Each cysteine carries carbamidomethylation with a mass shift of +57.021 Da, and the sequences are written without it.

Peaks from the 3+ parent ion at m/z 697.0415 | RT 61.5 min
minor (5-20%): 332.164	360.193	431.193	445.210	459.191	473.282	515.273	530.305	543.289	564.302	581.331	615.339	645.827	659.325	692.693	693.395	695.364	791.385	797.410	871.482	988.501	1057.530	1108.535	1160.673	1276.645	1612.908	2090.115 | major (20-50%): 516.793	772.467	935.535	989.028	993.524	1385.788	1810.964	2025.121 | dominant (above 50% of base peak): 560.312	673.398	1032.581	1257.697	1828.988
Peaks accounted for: [(360.193, "y3"), (473.282, "y4"), (560.312, "y5"), (673.398, "y6"), (772.467, "y7"), (935.535, "y8"), (1032.581, "y9"), (516.793, "y9(2+)"), (1257.697, "y12"), (1385.788, "y13"), (693.395, "y13(2+)"), (1612.908, "y15"), (871.482, "y16(2+)"), (1828.988, "y17"), (1057.530, "b10"), (659.325, "b12(2+)"), (543.289, "y5-NH3"), (1810.964, "y17-H2O"), (459.191, "b4-H2O")]
Best hit: LM(ox)SELNKPGAPYVLSLANR (prob. 70%); or LM(ox)SELNKPGAPYVLSIANR (prob. 25%)
Leucine and isoleucine cannot be told apart here.

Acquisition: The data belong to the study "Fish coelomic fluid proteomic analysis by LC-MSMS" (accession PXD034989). Proteolysis was carried out with trypsin. The peptides were measured on timsTOF Pro.